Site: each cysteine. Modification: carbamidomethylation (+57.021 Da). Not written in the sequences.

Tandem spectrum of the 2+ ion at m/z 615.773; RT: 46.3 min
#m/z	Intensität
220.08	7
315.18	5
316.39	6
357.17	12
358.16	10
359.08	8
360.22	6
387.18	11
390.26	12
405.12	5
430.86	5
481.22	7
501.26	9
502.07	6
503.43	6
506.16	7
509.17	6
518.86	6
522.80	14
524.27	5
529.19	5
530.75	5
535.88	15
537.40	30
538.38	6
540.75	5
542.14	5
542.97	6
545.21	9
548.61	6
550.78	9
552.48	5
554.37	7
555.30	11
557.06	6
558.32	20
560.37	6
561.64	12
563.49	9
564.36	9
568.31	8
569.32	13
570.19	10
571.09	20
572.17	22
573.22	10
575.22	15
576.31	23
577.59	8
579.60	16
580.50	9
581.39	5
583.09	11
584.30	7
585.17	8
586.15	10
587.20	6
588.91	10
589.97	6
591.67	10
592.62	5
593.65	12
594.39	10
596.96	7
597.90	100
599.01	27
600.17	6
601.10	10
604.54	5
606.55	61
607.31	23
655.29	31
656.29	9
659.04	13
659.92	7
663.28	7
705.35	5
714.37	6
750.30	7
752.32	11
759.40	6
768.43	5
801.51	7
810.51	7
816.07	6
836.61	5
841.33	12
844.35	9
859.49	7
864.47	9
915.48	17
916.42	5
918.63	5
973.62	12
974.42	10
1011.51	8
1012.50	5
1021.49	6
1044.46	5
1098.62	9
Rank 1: GSIGGGFSSGGFSGG
Posterior probability: 50%
Could also be: GSLGGGFSSGGFSGG (prob. 50%)
The I/L forms fit the peaks equally well.
Observed mass: 1229.531 Da
Peak annotations, taking the likeliest candidate: 606.55 -> parent-H2O²⁺; 655.29 -> y(8); 576.31 -> b(7); 558.32 -> b(7)-H2O; 973.62 -> y(12); 841.33 -> y(10)-H2O; 864.47 -> b(11); 1098.62 -> b(13); 656.29 -> y(8) M+1; 568.31 -> y(7); 1011.51 -> b(12); 859.49 -> y(10); 750.30 -> b(9); 481.22 -> y(6); 220.08 -> y(3); 663.28 -> b(8); 1012.50 -> b(12) M+1; 315.18 -> b(4)

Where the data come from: This one is from Canis lupus familiaris. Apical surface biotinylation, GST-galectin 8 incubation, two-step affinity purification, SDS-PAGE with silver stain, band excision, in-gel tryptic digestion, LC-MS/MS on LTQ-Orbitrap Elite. The sample: treatment: GST-galectin 8 pull-down; extract: apical biotinylation and two-step affinity purification. The proteins were cleaved with trypsin. Recorded with CID fragmentation (instrument: LTQ Orbitrap Elite). Low-resolution MS/MS; allow 0.5 m/z on fragment masses.